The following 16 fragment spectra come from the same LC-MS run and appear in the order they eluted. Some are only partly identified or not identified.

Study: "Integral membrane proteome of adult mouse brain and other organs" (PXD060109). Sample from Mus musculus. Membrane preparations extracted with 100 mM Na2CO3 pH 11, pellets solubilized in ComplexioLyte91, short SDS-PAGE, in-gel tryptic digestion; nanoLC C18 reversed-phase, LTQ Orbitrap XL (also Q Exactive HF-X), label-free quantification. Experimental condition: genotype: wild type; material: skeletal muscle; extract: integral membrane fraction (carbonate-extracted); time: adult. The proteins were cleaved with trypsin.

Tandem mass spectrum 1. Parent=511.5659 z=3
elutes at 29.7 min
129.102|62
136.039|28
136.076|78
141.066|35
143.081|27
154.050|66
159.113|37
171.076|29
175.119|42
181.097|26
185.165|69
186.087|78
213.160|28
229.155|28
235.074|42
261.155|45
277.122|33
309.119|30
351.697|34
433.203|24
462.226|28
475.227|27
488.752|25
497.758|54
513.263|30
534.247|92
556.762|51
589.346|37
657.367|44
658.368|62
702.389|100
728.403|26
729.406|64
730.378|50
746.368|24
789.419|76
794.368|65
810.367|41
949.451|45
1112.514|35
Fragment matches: 175.119 is y1, 702.389 is y6, 351.697 is y6^2+, 789.419 is y7, 949.451 is y8, 475.227 is y8^2+, 1112.514 is y9, 556.762 is y9^2+, 235.074 is b2, 171.076 is b2-64, 136.076 is imm. Y
Candidates:
1. SM[Oxidation]SVYC[Carbamidomethyl]SPAK[Carbamidomethyl]SSR - leaning, 70%

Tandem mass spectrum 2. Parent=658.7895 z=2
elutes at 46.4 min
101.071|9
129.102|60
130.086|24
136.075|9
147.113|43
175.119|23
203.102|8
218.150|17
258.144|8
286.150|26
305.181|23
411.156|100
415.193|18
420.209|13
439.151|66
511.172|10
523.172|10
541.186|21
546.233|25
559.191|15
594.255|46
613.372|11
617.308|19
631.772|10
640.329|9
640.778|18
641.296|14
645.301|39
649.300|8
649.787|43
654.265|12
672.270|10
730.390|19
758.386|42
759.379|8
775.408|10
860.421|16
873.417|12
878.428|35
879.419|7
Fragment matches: 147.113 is y1, 218.150 is y2, 305.181 is y3, 420.209 is y4, 559.191 is y5, 672.270 is y6, 286.150 is b2, 415.193 is b3, 546.233 is b4, 645.301 is b5, 758.386 is b6, 129.102 is y1-18, 130.086 is y1-17, 541.186 is y5-18, 654.265 is y6-18, 617.308 is a5, 730.390 is a6, 649.787 is parent-18^2+
Candidates:
1. REEMVLDDSAK with an aluminium ion in place of three protons (+23.958 Da) (unlocalised) - fairly confident, 90%

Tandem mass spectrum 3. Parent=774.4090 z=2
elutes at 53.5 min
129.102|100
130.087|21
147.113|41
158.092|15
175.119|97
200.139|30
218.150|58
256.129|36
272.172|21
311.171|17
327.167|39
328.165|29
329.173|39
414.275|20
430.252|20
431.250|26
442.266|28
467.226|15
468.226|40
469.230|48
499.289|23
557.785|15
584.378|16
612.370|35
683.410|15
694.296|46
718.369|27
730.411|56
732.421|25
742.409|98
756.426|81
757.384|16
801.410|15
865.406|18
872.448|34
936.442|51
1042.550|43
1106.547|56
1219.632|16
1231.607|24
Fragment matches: 147.113 is y1, 218.150 is y2, 718.369 is y8, 865.406 is y9, 936.442 is y10, 1106.547 is y12, 1219.632 is y13, 200.139 is b2, 442.266 is b4, 499.289 is b5, 612.370 is b6, 683.410 is b7, 1231.607 is b13, 129.102 is y1-18, 130.087 is y1-17, 801.410 is y9-64, 872.448 is y10-64, 1042.550 is y12-64, 311.171 is b3-18, 584.378 is a6, 742.409 is parent-64^2+
Candidates:
1. KAEIGIAM[Oxidation]GS[Formyl]GTAVAK - tentative, 55%
2. KAEIGIAM[Oxidation]GSGT[Formyl]AVAK - doubtful, 30%

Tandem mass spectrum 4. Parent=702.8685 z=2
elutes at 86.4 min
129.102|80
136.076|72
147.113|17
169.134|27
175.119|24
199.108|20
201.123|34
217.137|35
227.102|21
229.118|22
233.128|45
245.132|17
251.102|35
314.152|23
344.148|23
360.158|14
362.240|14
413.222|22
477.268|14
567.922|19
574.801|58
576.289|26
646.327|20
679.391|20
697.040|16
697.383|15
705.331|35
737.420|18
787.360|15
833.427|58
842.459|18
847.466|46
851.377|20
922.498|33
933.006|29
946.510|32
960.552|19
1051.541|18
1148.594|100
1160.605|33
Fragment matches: 175.119 is y1, 576.289 is y5, 705.331 is y6, 833.427 is y7, 946.510 is y8, 1160.605 is y10, 646.327 is y11^2+, 245.132 is b2, 360.158 is b3, 217.137 is a2
Candidates:
1. IMS[Formyl]VIKEWGTGR - fairly confident, 85%

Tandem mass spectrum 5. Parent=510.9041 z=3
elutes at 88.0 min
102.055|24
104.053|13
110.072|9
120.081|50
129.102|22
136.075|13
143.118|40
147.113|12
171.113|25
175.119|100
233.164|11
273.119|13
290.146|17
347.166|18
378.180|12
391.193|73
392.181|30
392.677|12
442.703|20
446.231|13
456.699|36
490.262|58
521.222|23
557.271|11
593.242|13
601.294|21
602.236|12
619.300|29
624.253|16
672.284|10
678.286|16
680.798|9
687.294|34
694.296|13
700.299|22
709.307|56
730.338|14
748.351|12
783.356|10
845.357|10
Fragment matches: 175.119 is y1, 290.146 is y2, 391.193 is y3, 490.262 is y4, 619.300 is y5, 748.351 is y6, 624.253 is y10^2+, 680.798 is y11^2+, 709.307 is y12^2+, 171.113 is b2, 783.356 is b7, 273.119 is y2-17, 601.294 is y5-18, 730.338 is y6-18, 845.357 is y7-17, 672.284 is y11-17^2+, 700.299 is y12-18^2+, 143.118 is a2, 102.055 is imm. E, 120.081 is imm. F
Candidates:
1. IGIFSENEEVTDR plus a sodium ion in place of a proton (+21.982 Da), site not determined - fairly confident, 90%

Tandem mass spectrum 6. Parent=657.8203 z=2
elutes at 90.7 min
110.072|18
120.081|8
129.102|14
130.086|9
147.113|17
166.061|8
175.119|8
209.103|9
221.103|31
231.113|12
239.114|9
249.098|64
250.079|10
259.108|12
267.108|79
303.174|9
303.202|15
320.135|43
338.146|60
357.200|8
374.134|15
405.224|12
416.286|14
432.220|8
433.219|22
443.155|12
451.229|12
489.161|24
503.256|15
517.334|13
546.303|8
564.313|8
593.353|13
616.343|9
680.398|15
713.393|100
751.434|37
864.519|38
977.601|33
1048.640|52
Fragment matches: 175.119 is y1, 303.174 is y2, 432.220 is y3, 503.256 is y4, 616.343 is y5, 713.393 is y6, 357.200 is y6^2+, 489.161 is b4, 405.224 is y7-17^2+, 259.108 is b2-18, 374.134 is b3-18, 120.081 is imm. F
Candidates:
1. EFDD[Dehydrated]LPLAEQR - tentative, 45%
2. EFD[Dehydrated]DLPLAEQR - doubtful, 35%
3. E[Dehydrated]FDDLPLAEQR - doubtful, 5%

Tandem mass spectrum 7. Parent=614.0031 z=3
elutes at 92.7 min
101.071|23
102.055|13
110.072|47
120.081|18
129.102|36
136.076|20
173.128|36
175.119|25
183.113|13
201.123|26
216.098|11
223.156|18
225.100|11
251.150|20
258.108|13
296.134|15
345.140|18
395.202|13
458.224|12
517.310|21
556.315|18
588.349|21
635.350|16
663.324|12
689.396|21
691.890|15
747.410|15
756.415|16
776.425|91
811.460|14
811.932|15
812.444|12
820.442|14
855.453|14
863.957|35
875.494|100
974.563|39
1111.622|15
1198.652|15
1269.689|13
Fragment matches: 175.119 is y1, 517.310 is y4, 588.349 is y5, 689.396 is y6, 776.425 is y7, 875.494 is y8, 974.563 is y9, 1111.622 is y10, 556.315 is y10^2+, 1198.652 is y11, 1269.689 is y12, 635.350 is y12^2+, 691.890 is y13^2+, 756.415 is y14^2+, 820.442 is y15^2+, 863.957 is y16^2+, 201.123 is b2, 458.224 is b4, 747.410 is y14-18^2+, 811.932 is y15-17^2+, 855.453 is y16-17^2+, 183.113 is b2-18, 173.128 is a2, 216.098 is int. SQ, 225.100 is int. SH, 258.108 is int. QQ[Deamidated], 296.134 is int. ASH, 345.140 is int. SQQ[Deamidated], 395.202 is int. ASHV, 101.071 is imm. Q, 110.072 is imm. H
Candidates:
1. LSQQ[Deamidated]IASHVVSTATQLR - fairly confident, 90%
2. LSQ[Deamidated]QIASHVVSTATQLR - doubtful, 10%

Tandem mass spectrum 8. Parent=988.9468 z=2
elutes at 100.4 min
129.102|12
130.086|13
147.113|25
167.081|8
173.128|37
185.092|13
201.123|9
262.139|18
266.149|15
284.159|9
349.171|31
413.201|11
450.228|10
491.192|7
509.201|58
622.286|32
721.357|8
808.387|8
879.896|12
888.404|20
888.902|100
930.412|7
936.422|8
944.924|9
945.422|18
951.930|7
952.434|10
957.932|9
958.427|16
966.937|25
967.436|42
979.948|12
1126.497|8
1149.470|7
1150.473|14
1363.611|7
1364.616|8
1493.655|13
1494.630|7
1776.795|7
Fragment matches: 147.113 is y1, 262.139 is y2, 349.171 is y3, 509.201 is y4, 622.286 is y5, 721.357 is y6, 808.387 is y7, 945.422 is y17^2+, 201.123 is b2, 129.102 is y1-18, 130.086 is y1-17, 491.192 is y4-18, 936.422 is y17-18^2+, 173.128 is a2, 979.948 is parent-18^2+, 167.081 is int. PS-18, 185.092 is int. PS, 266.149 is int. PSV-18, 284.159 is int. PSV
Candidates:
1. SLPSVETLGC[Carbamidomethyl]TSVIC[Carbamidomethyl]SDK and an aluminium ion in place of three protons (+23.958 Da), position not fixed by the fragments - fairly confident, 90%

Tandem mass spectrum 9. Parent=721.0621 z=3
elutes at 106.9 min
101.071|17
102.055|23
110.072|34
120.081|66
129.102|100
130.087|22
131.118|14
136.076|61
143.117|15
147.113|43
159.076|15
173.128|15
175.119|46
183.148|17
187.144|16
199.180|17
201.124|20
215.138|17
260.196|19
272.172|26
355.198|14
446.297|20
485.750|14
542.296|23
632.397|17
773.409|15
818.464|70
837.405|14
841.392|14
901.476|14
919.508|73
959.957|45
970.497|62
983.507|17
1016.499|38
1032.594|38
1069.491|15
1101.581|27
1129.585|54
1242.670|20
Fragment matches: 147.113 is y1, 260.196 is y2, 446.297 is y4, 632.397 is y6, 818.464 is y8, 919.508 is y9, 1032.594 is y10, 773.409 is b7, 901.476 is b8, 1016.499 is b9, 1129.585 is b10, 1242.670 is b11, 129.102 is y1-18, 130.087 is y1-17, 215.138 is y4-17^2+, 542.296 is b5-17, 159.076 is int. TG, 101.071 is imm. Q, 102.055 is imm. E
Candidates:
1. STTLRVDQS[Formyl]ILTGESVSVIK - fairly confident, 90%

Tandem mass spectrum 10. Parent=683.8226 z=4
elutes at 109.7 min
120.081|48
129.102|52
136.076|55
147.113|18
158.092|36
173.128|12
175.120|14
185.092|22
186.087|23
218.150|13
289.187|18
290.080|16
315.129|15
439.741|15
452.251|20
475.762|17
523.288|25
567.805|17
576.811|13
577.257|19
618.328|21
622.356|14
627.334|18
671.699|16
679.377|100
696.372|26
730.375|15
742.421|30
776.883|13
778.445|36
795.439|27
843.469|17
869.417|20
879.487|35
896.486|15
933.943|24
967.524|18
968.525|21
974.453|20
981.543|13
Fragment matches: 175.120 is y1, 742.421 is y6, 843.469 is y7, 730.375 is y13^2+, 158.092 is y1-17, 120.081 is imm. F, 136.076 is imm. Y
Candidates:
1. STEEC[Carbamidomethyl]LSYFGVS[Formyl]ETTGLTPDQVKR - doubtful, 15%
2. STEEC[Carbamidomethyl]LSYFGVSET[Formyl]TGLTPDQVKR - doubtful, 10%
3. STEEC[Carbamidomethyl]LSYFGVSETT[Formyl]GLTPDQVKR - doubtful, 10%

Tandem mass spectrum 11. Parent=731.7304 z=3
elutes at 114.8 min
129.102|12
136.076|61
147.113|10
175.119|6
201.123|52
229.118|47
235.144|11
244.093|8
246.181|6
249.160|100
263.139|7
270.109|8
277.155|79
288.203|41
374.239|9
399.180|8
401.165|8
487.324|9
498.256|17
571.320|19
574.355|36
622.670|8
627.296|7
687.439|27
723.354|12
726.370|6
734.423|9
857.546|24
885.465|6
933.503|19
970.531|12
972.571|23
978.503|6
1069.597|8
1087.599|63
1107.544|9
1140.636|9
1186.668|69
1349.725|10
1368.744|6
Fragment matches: 175.119 is y1, 288.203 is y2, 571.320 is y5, 970.531 is y9, 1069.597 is y10, 1140.636 is y11, 1368.744 is y13, 933.503 is y18^2+, 622.670 is y18^3+, 229.118 is b2, 498.256 is b5, 726.370 is b7, 277.155 is y5-18^2+, 201.123 is a2, 627.296 is int. P[Oxidation]GDIVE
Candidates:
1. DIVP[Oxidation]GDIVEVAVGDKVPADIR - doubtful, 35%
2. DIVP[Oxidation]GDIVEVAVGDKVPADLR - doubtful, 35%

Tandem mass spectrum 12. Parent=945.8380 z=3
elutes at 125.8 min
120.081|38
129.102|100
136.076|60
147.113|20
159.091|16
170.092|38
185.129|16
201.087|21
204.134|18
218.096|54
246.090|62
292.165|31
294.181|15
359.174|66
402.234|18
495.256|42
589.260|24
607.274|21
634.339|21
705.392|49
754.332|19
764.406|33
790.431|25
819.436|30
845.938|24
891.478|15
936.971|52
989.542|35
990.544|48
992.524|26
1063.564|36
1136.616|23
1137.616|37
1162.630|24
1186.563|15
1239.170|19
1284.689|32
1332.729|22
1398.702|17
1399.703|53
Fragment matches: 147.113 is y1, 204.134 is y2, 634.339 is y6, 790.431 is y8, 891.478 is y9, 992.524 is y10, 1063.564 is y11, 1162.630 is y12, 1332.729 is y14, 1239.170 is y26^2+, 246.090 is b2, 359.174 is b3, 129.102 is y1-18, 218.096 is a2, 120.081 is imm. F
Candidates:
1. NMLFS[Formyl]GTNIAAGKAVGIVATTGVSTEIGK - doubtful, 20%
2. NMLFSGT[Formyl]NIAAGKAVGIVATTGVSTEIGK - doubtful, 10%

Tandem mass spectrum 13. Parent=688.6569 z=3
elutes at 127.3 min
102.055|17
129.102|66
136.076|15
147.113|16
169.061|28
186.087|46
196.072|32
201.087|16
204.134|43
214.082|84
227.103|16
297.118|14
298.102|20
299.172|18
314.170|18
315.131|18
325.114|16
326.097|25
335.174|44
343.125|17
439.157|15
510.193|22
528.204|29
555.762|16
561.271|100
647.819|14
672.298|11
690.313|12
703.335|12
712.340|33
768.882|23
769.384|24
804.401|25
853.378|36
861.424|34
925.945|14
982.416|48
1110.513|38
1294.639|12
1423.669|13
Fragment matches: 147.113 is y1, 204.134 is y2, 335.174 is y3, 561.271 is y5, 690.313 is y6, 853.378 is y7, 982.416 is y8, 1110.513 is y9, 555.762 is y9^2+, 1294.639 is y11, 647.819 is y11^2+, 1423.669 is y12, 712.340 is y12^2+, 768.882 is y13^2+, 804.401 is y14^2+, 861.424 is y15^2+, 925.945 is y16^2+, 214.082 is b2, 343.125 is b3, 528.204 is b5, 129.102 is y1-18, 672.298 is y6-18, 703.335 is y12-18^2+, 196.072 is b2-18, 325.114 is b3-18, 326.097 is b3-17, 439.157 is b4-18, 510.193 is b5-18, 186.087 is a2, 315.131 is a3, 201.087 is int. AE, 227.103 is int. EP, 299.172 is int. NAI, 314.170 is int. AIE, 102.055 is imm. E, 136.076 is imm. Y, 769.384 is y13^2+ isotope
Candidates:
1. [Formyl]-NAENAIEALKEYEPEMGK - leaning, 70%

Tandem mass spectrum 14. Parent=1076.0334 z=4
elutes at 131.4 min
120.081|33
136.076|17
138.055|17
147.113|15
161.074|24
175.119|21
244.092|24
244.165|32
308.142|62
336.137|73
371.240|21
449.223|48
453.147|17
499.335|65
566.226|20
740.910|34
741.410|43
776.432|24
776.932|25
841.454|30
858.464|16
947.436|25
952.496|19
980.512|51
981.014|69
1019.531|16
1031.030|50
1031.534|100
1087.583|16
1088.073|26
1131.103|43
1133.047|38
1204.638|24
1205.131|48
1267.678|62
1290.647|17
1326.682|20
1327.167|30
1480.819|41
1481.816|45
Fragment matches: 175.119 is y1, 371.240 is y3, 499.335 is y4, 1480.819 is y13, 740.910 is y13^2+, 776.432 is y14^2+, 980.512 is y18^2+, 1031.030 is y19^2+, 1087.583 is y20^2+, 1131.103 is y21^2+, 1204.638 is y22^2+, 336.137 is b2, 449.223 is b3, 1019.531 is b8, 1290.647 is b11, 947.436 is b16^2+, 161.074 is a1, 308.142 is a2, 244.092 is int. NE, 120.081 is imm. F, 136.076 is imm. Y, 741.410 is y13^2+ isotope, 776.932 is y14^2+ isotope, 981.014 is y18^2+ isotope, 1031.534 is y19^2+ isotope, 1205.131 is y22^2+ isotope, 1481.816 is y13 isotope
Candidates:
1. [Carbamidomethyl]-MFIIDKVDGDVC[Carbamidomethyl]SLNEFSITGSTYAPEGEVLKNDKPVR - doubtful, 30%
2. M[Carbamidomethyl]FIIDKVDGDVC[Carbamidomethyl]SLNEFSITGSTYAPEGEVLKNDKPVR - doubtful, 10%

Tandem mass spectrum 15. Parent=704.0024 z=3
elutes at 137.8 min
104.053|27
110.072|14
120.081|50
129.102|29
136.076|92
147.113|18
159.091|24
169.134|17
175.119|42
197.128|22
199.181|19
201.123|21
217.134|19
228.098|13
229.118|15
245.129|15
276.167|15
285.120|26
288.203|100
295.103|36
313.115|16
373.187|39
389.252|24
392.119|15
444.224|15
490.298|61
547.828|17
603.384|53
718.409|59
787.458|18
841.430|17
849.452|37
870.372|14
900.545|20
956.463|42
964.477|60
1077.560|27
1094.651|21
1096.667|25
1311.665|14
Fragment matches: 175.119 is y1, 276.167 is y2, 389.252 is y3, 490.298 is y4, 603.384 is y5, 718.409 is y6, 849.452 is y7, 964.477 is y8, 1077.560 is y9, 1311.665 is y11, 313.115 is b4, 870.372 is b9, 295.103 is b4-18, 285.120 is a4, 201.123 is int. LD-28, 217.134 is int. PF-28, 229.118 is int. LD, 245.129 is int. PF, 373.187 is int. PFQ, 444.224 is int. PFQA, 104.053 is imm. M, 120.081 is imm. F, 136.076 is imm. Y
Candidates:
1. GD[Dehydrated]GTNPFQAYLDMDLTLTR - tentative, 60%
2. GDGT[Dehydrated]NPFQAYLDMDLTLTR - doubtful, 25%

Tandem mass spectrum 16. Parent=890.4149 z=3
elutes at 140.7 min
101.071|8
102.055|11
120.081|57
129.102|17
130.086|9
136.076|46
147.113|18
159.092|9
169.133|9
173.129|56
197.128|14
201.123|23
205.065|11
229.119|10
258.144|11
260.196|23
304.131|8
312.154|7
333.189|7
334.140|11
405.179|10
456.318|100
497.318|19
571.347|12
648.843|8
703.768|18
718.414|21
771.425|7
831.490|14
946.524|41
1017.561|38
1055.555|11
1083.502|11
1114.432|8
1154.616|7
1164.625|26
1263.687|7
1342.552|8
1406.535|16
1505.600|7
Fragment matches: 147.113 is y1, 260.196 is y2, 456.318 is y4, 571.347 is y5, 718.414 is y6, 831.490 is y7, 946.524 is y8, 1017.561 is y9, 1164.625 is y10, 1263.687 is y11, 1083.502 is y19^2+, 201.123 is b2, 258.144 is b3, 405.179 is b4, 1114.432 is b11, 1406.535 is b13, 1505.600 is b14, 129.102 is y1-18, 130.086 is y1-17, 173.129 is a2, 169.133 is int. PV-28, 197.128 is int. PV, 205.065 is int. GM[Oxidation], 229.119 is int. EV, 304.131 is int. VGM[Oxidation], 312.154 is int. DPV, 334.140 is int. FAD, 102.055 is imm. E, 120.081 is imm. F, 136.076 is imm. Y
Candidates:
1. TVGM[Oxidation]VAGDEESYEVFADLFDPVIK + a sodium ion in place of a proton (+21.982 Da) (site open) - fairly confident, 90%